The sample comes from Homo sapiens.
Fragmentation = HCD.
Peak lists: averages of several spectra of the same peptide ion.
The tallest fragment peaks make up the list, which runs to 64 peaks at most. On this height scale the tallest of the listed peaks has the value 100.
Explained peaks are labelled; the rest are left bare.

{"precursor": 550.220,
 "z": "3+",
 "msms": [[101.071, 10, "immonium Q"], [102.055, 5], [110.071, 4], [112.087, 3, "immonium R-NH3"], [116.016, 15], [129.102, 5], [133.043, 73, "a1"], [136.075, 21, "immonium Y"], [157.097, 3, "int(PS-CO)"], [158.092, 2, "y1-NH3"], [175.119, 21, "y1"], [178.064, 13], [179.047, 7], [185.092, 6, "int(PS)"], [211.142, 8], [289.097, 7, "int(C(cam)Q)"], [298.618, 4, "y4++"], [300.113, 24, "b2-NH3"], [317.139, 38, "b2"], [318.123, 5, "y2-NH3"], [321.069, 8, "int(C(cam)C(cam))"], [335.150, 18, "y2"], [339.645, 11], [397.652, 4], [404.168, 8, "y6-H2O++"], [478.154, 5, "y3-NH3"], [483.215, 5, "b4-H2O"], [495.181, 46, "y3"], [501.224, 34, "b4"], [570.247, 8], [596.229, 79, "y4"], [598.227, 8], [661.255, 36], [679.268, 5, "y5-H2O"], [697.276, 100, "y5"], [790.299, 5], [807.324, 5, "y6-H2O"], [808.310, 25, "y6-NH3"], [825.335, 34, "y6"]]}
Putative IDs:
1. C(cam)RPSYC(cam)QTTC(cam)C(cam)R 0.99
Monoisotopic mass: 1647.6374 Da; From protein: Keratin-associated protein 4-4 (KRTAP4-4, Q9BYR3); Protein's organism: Homo sapiens